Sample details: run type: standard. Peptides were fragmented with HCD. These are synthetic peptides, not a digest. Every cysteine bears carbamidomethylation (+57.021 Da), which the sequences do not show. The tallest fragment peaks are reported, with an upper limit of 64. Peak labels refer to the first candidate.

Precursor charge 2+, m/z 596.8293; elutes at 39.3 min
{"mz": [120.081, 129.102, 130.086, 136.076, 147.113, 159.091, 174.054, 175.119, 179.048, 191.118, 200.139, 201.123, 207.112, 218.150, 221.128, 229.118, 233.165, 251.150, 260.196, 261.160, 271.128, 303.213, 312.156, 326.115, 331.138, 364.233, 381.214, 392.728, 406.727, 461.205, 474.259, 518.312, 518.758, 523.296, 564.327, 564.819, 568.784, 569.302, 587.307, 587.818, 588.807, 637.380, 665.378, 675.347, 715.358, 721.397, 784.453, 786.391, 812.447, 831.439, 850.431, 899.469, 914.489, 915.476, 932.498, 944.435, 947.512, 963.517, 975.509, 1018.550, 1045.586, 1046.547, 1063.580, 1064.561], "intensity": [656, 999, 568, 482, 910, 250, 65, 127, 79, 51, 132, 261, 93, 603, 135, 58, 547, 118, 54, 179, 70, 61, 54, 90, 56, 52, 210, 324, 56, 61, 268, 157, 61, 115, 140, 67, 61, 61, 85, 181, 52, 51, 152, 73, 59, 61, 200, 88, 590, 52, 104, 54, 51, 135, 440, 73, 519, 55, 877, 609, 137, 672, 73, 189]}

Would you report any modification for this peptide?
The answer is no.

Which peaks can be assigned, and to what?
147.113  y(1) +K
218.150  y(2) +A
381.214  y(3) +Y
675.347  y(5) +FF
932.498  y(7) +TR
1045.586  y(8) +L
523.296  y(8)^2
261.160  b(2) +FL
518.312  b(4) +TR
665.378  b(5) +F
812.447  b(6) +F
406.727  b(6)^2
975.509  b(7) +Y
1046.547  b(8) +A
129.102  y(1)-18
130.086  y(1)-17
200.139  y(2)-18
201.123  y(2)-17
914.489  y(7)-18
915.476  y(7)-17
233.165  a(2)
637.380  a(5)
784.453  a(6)
947.512  a(7)
1018.550  a(8)
120.081  immonium F
136.076  immonium Y

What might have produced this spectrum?
FLTRFFYAK (firm)

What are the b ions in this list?
b2, b4, b5, b6, b7 and b8.